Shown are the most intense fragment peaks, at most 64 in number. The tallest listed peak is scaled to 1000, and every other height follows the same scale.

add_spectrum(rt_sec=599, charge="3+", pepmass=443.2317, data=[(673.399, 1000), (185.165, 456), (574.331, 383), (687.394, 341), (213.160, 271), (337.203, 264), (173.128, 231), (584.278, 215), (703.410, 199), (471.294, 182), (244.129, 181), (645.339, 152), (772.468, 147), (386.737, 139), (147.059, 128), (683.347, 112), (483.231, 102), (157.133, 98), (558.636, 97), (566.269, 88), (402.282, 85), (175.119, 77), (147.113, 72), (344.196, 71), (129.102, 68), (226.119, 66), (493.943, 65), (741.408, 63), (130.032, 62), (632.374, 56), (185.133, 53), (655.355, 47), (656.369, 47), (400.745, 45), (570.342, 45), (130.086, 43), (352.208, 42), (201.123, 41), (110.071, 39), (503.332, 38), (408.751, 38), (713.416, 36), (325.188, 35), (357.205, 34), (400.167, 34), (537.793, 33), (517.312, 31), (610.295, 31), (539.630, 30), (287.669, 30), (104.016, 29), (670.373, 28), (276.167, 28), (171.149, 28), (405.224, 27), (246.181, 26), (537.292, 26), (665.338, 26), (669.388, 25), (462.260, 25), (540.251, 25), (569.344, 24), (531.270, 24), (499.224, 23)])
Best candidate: NRPDTVC(+71.04)PQVK (prob. 0.90)
Modifications: propionamide on C7; Chemical formula: C55H94N18O18S; Mass error: +1.4 ppm; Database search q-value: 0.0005; Taxon: Akkermansia muciniphila; Observed mass: 1326.673 Da
Peak identities:
- 129.102: y1-H2O
- 130.086: y1-NH3
- 147.113: y1
- 246.181: y2
- 471.294: y4
- 483.231: b4
- 566.269: b5-H2O
- 584.278: b5
- 645.339: y5
- 655.355: a6
- 665.338: b6-H2O
- 683.347: b6

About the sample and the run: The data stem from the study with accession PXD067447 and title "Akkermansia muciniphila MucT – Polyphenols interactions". Biological source: Akkermansia muciniphila ATCC BAA-835. Recorded for this sample: strain: MucT (ATCC BAA-835); material: cells; medium: basal medium; treatment: vehicle control; time: 12 h. Enzyme: trypsin. Mass spectrometer: Orbitrap Exploris 480. Fragmentation method: HCD.